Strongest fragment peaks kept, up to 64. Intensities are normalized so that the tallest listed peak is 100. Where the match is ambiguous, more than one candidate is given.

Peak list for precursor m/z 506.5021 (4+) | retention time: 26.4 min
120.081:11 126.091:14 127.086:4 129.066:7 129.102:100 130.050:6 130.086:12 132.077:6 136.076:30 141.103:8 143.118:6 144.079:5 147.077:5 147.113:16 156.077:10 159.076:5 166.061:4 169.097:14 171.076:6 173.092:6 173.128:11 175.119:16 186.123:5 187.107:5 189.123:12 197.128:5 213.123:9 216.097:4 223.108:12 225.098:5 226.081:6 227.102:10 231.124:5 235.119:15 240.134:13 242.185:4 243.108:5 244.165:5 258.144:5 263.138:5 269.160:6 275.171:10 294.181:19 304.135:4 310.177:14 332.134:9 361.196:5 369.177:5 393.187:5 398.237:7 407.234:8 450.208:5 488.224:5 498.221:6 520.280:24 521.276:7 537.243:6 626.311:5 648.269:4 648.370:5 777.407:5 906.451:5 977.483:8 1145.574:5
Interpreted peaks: 147.113 = y1 +K; 294.181 = y2 +F; 520.280 = y4 +PE; 648.370 = y5 +K; 777.407 = y6 +E; 906.451 = y7 +E; 977.483 = y8 +A; 1145.574 = y10 +PA; 626.311 = b17^3; 129.102 = y1-H2O; 130.086 = y1-NH3; 186.123 = a2; 120.081 = immonium F
Leading candidate: VNQSPHSQPAAEEKPEFK
Reliability: good, 90%
Competing matches: none in contention
Modified residues: none | Molecular formula: C88H135N25O30 | Theoretical neutral mass: 2021.9807 Da | Neutral mass: 2021.979 Da

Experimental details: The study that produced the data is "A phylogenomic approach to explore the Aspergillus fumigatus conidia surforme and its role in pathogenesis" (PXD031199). Recorded for this sample: material: conidial surface peptides (trypsin shaving); medium: potato dextrose agar. The proteins underwent trypsin digestion. Acquisition instrument: Q Exactive HF.